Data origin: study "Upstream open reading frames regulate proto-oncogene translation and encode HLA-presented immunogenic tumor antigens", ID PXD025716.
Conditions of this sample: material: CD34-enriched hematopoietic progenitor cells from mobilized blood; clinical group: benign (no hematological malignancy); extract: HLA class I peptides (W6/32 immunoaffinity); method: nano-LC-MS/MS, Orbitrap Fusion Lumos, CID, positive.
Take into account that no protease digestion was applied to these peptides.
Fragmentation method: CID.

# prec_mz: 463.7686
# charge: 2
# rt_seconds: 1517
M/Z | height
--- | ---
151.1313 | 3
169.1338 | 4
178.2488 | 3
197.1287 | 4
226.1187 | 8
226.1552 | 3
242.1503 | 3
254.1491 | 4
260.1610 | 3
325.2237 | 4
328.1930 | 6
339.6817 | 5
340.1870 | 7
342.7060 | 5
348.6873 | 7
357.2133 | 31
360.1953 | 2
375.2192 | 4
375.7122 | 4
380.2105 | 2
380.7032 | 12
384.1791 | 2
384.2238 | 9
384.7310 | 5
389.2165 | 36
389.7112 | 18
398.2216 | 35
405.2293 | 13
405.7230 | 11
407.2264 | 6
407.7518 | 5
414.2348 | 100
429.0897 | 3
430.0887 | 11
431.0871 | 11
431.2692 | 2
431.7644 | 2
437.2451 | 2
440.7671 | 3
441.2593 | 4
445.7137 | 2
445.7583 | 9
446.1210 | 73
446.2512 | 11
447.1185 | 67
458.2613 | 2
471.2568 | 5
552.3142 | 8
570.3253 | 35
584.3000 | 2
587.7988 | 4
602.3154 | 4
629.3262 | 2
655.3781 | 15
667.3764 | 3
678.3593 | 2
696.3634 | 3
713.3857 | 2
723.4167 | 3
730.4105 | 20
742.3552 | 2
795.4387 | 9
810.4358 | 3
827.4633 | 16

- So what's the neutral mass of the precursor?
  925.523 Da, from (m/z − 1.00728) × 2.

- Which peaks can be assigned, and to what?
  260.1610: y2+
357.2133: y3+
458.2613: y4+
602.3154: y6+
730.4105: y7+
827.4633: y8+
414.2348: y8++
197.1287: b2+
325.2237: b3+
570.3253: b6+
667.3764: b7+
795.4387: b8+
398.2216: b8++
242.1503: y2-H2O+
340.1870: y3-NH3+
584.3000: y6-H2O+
713.3857: y7-NH3+
810.4358: y8-NH3+
405.2293: y8-H2O++
405.7230: y8-NH3++
552.3142: b6-H2O+
389.2165: b8-H2O++
389.7112: b8-NH3++
169.1338: a2+
226.1187: int(PQ)
226.1552: int(PK)
471.2568: int(PKSGT)

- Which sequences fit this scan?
    VPKSGTPQL, probability 0.99

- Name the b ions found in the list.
  b2, b3, b6, b7 and b8.

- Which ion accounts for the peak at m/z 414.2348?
  m/z 414.2348: y8++, the last 8 residues (PKSGTPQL), charge 2+.